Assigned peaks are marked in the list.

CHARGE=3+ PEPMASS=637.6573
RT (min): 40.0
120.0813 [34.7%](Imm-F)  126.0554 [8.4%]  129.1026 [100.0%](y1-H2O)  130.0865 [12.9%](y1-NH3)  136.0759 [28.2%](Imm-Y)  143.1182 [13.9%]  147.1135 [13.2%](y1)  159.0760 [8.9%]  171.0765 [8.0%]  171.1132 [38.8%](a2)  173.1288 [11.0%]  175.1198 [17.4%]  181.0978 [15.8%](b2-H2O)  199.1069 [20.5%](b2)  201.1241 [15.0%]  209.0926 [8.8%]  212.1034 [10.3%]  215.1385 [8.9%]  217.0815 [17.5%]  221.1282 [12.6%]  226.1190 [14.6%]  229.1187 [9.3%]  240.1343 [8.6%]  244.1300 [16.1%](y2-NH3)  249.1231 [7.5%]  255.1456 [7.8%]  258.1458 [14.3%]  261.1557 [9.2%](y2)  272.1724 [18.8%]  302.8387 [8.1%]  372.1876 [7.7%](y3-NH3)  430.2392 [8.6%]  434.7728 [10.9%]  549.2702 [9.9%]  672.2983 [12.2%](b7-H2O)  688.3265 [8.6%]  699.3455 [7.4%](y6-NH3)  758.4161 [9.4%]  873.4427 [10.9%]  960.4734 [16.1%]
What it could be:
#1 PTFASADKYTLQQAQNK, weak, 60%
Neutral mass: 1909.950 Da

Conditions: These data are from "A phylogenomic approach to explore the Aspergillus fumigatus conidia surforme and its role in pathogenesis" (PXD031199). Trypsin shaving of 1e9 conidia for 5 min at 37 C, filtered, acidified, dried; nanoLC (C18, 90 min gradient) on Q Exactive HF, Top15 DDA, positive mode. The sample: material: conidial surface peptides (trypsin shaving); medium: potato dextrose agar. Proteins were cut into peptides with trypsin. The peptides were measured on Q Exactive HF.